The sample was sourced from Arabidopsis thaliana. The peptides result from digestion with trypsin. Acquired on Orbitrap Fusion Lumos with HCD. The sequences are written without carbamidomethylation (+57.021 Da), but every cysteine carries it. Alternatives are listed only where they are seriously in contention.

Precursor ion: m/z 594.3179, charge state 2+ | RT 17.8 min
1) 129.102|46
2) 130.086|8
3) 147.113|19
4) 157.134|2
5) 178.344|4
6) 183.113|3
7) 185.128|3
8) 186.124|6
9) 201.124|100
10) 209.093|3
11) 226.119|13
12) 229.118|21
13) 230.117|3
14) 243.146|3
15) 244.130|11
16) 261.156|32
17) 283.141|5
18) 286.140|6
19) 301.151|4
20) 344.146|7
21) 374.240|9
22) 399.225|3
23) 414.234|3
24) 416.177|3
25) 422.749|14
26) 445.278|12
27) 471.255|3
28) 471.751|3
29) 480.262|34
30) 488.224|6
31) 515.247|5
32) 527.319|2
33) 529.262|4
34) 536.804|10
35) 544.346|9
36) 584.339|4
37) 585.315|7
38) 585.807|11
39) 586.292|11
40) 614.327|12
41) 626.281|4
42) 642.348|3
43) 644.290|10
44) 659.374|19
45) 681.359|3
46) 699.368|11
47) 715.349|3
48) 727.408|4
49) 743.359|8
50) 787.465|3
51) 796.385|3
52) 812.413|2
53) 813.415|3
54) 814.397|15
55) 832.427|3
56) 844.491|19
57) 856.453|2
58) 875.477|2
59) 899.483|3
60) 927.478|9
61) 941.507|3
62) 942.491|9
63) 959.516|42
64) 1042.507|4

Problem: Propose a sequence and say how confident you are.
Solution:
1) DIDGKDVALNK (99%)

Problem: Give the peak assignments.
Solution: [(129.102, "y1-18"), (130.086, "y1-17"), (147.113, "y1"), (157.134, "internal-AL-28"), (185.128, "internal-AL"), (186.124, "internal-GK"), (201.124, "a2"), (229.118, "b2"), (243.146, "y2-18"), (244.130, "y2-17"), (261.156, "y2"), (286.140, "internal-IDG"), (301.151, "internal-DGK"), (344.146, "b3"), (374.240, "y3"), (399.225, "internal-DVAL"), (414.234, "y8-17^2"), (416.177, "internal-DGKD"), (422.749, "y8^2"), (445.278, "y4"), (471.255, "y9-18^2"), (471.751, "y9-17^2"), (480.262, "y9^2"), (527.319, "y5-17"), (529.262, "b5"), (536.804, "y10^2"), (544.346, "y5"), (585.315, "p-18^2"), (585.807, "p-17^2"), (626.281, "b6-18"), (642.348, "y6-17"), (644.290, "b6"), (659.374, "y6"), (743.359, "b7"), (787.465, "y7"), (796.385, "b8-18"), (814.397, "b8"), (844.491, "y8"), (899.483, "a9"), (927.478, "b9"), (941.507, "y9-18"), (942.491, "y9-17"), (959.516, "y9")]

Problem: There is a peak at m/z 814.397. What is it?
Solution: The peak at m/z 814.397 is assigned to b8, which represents the first 8 residues (DIDGKDVA), charge 1+.

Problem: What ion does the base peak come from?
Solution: m/z 201.124: a2, the first 2 residues (DI), charge 1+, minus CO.